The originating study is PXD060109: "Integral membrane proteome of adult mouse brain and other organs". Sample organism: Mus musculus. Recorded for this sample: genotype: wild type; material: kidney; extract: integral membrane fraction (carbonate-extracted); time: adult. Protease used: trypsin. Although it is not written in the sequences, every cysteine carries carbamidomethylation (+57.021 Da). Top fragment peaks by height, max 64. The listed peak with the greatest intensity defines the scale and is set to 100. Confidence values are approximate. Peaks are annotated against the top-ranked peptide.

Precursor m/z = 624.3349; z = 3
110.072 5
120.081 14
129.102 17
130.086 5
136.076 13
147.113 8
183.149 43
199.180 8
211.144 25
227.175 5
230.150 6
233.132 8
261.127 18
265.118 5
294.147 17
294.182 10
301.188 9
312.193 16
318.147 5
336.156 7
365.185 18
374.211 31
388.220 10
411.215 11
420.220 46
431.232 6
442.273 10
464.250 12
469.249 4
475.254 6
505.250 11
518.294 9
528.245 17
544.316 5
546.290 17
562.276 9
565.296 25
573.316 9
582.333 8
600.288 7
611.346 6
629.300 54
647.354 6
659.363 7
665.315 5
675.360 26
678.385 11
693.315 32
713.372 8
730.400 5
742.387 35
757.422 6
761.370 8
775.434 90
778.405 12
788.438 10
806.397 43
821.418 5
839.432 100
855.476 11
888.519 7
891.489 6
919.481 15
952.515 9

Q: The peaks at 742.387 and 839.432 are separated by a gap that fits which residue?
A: Subtraction gives 97.045, which matches the residue mass of proline (P) (97.053).

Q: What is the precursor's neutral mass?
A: 1869.983 Da, obtained as 3 × (m/z − 1.00728).

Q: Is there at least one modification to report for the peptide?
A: Yes (oxidation on M1 and oxidation on M15).

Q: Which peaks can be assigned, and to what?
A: y1 +K = 147.11, y2 +M(+15.99) = 294.15, y3 +A = 365.19, y4 +Y = 528.25, y5 +T = 629.30, y6 +L = 742.39, y7 +P = 839.43, y7++ = 420.22, y8 +L = 952.52, b2 +M(+15.99)L = 261.13, b3 +L = 374.21, b4 +M = 505.25, b6 +MG = 693.32, b7 +L = 806.40, b8 +L = 919.48, y1-H2O = 129.10, y1-NH3 = 130.09, y2-CH4SO = 230.15, y3-CH4SO = 301.19, y4-CH4SO = 464.25, y5-CH4SO = 565.30, y6-CH4SO = 678.39, y7-CH4SO = 775.43, y7-H2O = 821.42, y7-CH4SO++ = 388.22, y7-H2O++ = 411.22, y8-CH4SO = 888.52, y12-NH3++ = 675.36, a2 = 233.13, a6 = 665.32, a7 = 778.41, a8 = 891.49, internal LP-CO = 183.15, internal LL-CO = 199.18, internal LP = 211.14, internal LL = 227.18, internal TY = 265.12, internal PLT-H2O = 294.18, internal PLT = 312.19, internal TYA-H2O = 318.15, internal TYA = 336.16, internal PLTY = 475.25, internal PLTYA = 546.29, immonium Y = 136.08

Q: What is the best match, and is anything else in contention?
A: M(+15.99)LLMMGLLLPLTYAM(+15.99)K 99%

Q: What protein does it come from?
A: Cytochrome c1, heme protein, mitochondrial (Cyc1, Q9D0M3), residues 292 to 307.

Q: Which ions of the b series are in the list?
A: b2, b3, b4, b6, b7 and b8.

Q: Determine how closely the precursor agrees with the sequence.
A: Expected m/z 624.3353; deviation -0.6 ppm.

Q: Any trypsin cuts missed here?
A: No missed cleavages.